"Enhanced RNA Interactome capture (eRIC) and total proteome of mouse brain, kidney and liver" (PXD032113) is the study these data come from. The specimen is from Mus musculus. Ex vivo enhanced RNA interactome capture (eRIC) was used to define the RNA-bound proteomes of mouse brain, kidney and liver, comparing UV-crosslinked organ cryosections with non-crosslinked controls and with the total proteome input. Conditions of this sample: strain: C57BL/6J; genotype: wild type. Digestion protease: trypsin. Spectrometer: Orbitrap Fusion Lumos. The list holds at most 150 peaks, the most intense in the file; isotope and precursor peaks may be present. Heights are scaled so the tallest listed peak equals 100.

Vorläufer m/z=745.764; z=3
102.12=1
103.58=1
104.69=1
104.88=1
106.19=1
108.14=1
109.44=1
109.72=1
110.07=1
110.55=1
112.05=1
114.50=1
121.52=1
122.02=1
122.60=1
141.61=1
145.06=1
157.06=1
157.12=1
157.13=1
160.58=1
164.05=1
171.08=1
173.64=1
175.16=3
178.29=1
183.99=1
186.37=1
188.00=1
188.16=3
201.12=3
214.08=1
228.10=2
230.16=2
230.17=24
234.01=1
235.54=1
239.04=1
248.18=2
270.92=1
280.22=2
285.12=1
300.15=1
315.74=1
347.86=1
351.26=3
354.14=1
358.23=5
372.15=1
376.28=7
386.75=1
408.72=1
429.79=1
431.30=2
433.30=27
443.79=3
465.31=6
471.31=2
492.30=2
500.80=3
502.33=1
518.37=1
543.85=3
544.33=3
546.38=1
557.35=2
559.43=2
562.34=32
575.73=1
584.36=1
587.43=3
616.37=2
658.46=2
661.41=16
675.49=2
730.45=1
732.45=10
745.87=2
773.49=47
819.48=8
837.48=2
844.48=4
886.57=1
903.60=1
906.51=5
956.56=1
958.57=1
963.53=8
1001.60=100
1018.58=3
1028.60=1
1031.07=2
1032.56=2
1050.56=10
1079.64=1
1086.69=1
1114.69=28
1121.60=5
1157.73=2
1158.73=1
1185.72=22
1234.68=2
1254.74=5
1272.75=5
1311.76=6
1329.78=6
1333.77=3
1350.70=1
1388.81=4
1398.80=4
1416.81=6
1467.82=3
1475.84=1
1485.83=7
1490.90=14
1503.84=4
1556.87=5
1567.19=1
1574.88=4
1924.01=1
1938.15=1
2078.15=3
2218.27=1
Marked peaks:
* 376.28 = y1
* 433.30 = y2
* 562.34 = y3
* 661.41 = y4
* 732.45 = y5
* 819.48 = y6
* 906.51 = y7
* 963.53 = y8
* 1050.56 = y9
* 1121.60 = y10
* 1234.68 = y11
* 587.43 = b1
* 658.46 = b2
* 773.49 = b3
* 886.57 = b4
* 443.79 = b4(2+)
* 1001.60 = b5
* 1114.69 = b6
* 1185.72 = b7
* 1272.75 = b8
* 1329.78 = b9
* 1416.81 = b10
* 1503.84 = b11
* 1574.88 = b12
* 837.48 = b13(2+)
* 544.33 = y3-H2O
* 1032.56 = y9-H2O
* 492.30 = b5-H2O(2+)
* 584.36 = b7-H2O(2+)
* 1254.74 = b8-H2O
* 1311.76 = b9-H2O
* 1398.80 = b10-H2O
* 1485.83 = b11-H2O
* 1556.87 = b12-H2O
* 559.43 = a1
* 1086.69 = a6
* 1157.73 = a7
* 1388.81 = a10
* 1475.84 = a11
* 145.06 = int(SG)
* 300.15 = int(ADI)
* 230.17 = intact tag
* 1158.73 = a7 M+1
Peptide call: [+229.1629]-K[+229.1629]ADIDLASGSSAVEGK[+229.1629] 0.99
Mods: a TMT 6/10/11-plex tag on the N-terminus, a TMT 6/10/11-plex tag on K1 and a TMT 6/10/11-plex tag on K16 | Bond coverage: 15 of 15 | Source protein: OTU domain-containing protein 4 (Otud4, B2RRE7) | Taxon: Mus musculus | Observed mass: 2234.270 Da | Residues whose order the peaks leave open: none